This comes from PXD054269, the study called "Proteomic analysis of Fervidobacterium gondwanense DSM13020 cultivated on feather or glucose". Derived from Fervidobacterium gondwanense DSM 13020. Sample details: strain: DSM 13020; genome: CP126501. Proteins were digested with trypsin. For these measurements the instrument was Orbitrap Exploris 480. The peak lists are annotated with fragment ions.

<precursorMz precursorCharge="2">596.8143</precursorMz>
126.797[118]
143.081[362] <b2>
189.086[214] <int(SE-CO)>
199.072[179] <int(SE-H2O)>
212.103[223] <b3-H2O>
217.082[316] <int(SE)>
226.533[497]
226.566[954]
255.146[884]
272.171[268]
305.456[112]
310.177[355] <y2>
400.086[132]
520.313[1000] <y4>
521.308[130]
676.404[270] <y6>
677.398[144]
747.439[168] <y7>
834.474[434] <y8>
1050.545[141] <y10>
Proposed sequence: AASESAGVPLYK - 99%
Elemental formula: C53H85N13O18; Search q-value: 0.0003; Taxon: Fervidobacterium gondwanense; Measured neutral mass: 1191.614 Da